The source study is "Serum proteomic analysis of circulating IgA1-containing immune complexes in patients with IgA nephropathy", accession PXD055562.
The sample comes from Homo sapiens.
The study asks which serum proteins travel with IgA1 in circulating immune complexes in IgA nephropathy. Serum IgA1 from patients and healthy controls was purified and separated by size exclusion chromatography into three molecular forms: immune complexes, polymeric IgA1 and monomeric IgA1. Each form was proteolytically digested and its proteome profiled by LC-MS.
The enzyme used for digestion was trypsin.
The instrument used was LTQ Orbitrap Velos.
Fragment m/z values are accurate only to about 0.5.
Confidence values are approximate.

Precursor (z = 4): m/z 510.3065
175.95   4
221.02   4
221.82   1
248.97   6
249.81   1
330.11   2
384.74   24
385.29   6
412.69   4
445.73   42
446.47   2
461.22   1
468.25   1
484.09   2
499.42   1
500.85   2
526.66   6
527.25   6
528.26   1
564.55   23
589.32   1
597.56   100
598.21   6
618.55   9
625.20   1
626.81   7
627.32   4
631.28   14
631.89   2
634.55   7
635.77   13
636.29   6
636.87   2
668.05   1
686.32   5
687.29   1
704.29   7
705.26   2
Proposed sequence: FTVLQDVPVRDLKPAIVK [very strong, 99%]
Modifications: none; Precursor error: -0.9 ppm; Share of listed intensity explained: 81%; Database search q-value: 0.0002; From protein: Alpha-2-macroglobulin (A2M, P01023); Protein positions: 1431-1448; Peptide ends: one end was not made by the enzyme; Order taken from the database: F1-T2, L4-D6, P8-D11, L12-K13, P14-K18
Fragment assignments:
527.25 → y5
384.74 → y7(2+)
618.55 → y11(2+)
445.73 → y12(3+)
564.55 → y15(3+)
597.56 → y16(3+)
248.97 → b2
704.29 → b6
635.77 → b11(2+)
330.11 → b3-18
686.32 → b6-18
626.81 → b11-18(2+)
221.02 → a2
631.28 → y17(3+) or b17(3+)
528.26 → y5 M+1
687.29 → b6-18 M+1
705.26 → b6 M+1